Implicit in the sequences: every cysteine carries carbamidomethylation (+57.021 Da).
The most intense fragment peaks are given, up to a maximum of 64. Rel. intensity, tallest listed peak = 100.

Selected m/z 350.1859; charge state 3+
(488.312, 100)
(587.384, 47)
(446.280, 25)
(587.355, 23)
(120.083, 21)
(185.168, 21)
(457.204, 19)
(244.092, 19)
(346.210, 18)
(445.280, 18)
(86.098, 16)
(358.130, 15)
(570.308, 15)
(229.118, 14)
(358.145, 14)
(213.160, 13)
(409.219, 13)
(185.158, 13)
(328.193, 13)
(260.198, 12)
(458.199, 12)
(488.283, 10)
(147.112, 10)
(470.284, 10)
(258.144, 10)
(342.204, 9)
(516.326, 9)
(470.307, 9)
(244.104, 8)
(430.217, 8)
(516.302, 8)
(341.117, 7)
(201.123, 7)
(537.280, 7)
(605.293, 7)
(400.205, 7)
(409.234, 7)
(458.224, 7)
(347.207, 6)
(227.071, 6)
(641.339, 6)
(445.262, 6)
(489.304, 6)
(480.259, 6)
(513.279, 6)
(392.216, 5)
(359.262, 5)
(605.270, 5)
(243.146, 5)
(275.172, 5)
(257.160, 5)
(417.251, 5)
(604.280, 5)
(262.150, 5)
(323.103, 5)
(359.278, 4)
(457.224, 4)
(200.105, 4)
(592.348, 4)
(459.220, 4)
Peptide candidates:
  DQNVFVAQK [almost certain]
PTMs: none
Molecular formula: C46H73N13O15
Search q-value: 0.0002
Fragment annotation: Imm-F 120.083 | y(1) 147.112 | b(2) 244.092 | y(2)-H2O 257.160 | y(2)-NH3 258.144 | y(2) 275.172 | y(3) 346.210 | b(3) 358.130 | int. VFVA 417.251 | y(4) 445.280 | b(4) 457.204 | y(5) 592.348 | b(5) 604.280

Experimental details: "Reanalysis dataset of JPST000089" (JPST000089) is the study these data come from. Biological source: Homo sapiens. Sample details: strain: TIG-120; material: dermal fibroblast cells. The protein sample was treated with trypsin for digestion. The instrument was TripleTOF 5600.